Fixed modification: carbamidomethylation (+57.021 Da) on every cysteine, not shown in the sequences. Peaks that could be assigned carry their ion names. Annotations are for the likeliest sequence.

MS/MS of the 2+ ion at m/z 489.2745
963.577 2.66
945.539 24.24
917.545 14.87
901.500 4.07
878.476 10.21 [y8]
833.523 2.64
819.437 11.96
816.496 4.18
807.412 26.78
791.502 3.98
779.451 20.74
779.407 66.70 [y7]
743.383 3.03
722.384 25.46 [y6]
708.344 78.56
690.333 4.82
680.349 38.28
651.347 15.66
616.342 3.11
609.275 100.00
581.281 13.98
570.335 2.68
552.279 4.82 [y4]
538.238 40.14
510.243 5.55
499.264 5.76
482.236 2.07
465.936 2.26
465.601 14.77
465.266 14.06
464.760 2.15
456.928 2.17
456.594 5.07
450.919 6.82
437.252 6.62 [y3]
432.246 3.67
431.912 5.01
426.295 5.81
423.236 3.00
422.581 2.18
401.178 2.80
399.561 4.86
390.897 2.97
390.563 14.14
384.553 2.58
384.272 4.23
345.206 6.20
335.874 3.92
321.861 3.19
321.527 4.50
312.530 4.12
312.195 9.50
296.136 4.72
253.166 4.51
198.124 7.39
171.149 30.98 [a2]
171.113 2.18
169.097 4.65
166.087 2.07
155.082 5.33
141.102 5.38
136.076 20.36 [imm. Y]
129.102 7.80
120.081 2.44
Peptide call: VVGGIDRVY
Confidence in the match: 99%
Lower-ranked matches: none
Formula: C44H72N12O13
Theoretical neutral mass: 976.5342 Da
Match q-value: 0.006
Residues the ladder does not order: G4-I5, R7-Y9

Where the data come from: Material from Caenorhabditis elegans was analysed. Cleavage enzyme: chymotrypsin.